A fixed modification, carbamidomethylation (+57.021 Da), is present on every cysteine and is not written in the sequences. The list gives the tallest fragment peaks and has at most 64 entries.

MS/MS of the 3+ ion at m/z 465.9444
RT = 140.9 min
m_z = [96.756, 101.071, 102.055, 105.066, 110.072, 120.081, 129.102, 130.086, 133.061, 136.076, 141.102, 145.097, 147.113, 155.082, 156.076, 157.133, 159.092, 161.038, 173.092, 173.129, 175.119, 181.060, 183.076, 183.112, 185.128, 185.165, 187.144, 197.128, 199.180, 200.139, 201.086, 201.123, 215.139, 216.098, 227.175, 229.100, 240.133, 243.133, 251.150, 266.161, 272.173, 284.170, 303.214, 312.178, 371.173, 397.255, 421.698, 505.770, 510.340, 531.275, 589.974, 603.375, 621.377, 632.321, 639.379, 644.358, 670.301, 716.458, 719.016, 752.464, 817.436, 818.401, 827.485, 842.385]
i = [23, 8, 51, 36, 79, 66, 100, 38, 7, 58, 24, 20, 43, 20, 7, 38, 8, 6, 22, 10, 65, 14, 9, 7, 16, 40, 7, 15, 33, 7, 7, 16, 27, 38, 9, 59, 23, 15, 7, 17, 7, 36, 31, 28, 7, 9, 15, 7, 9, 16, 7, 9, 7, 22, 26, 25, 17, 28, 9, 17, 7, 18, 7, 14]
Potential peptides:
* KTTAELLEIIHK: 99%
PTMs: none | Elemental formula: C63H110N16O19 | Calculated monoisotopic mass: 1394.8133 Da | Error: -1.4 ppm | Cleavages seen: 7 of 11 | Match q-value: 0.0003 | From protein: S-adenosylmethionine synthase (TRIADDRAFT_64181, B3S5D6) | Measured neutral mass: 1394.811 Da | Order not fixed by the main ion series: K1-E5
Fragment matches: 102.055 is imm E; 110.072 is imm H; 129.102 is y_1-H2O; 130.086 is y_1-NH3; 147.113 is y_1; 266.161 is y_2-H2O; 284.170 is y_2; 397.255 is y_3; 510.340 is y_4; 531.275 is b_5; 621.377 is y_5-H2O; 639.379 is y_5; 644.358 is b_6; 752.464 is y_6

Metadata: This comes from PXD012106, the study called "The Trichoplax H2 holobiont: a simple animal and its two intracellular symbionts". The sample is from Trichoplax sp. H2. Sample details: material: whole animals. Peptides were generated by digestion with trypsin. Instrument: Q Exactive; fragmentation: HCD.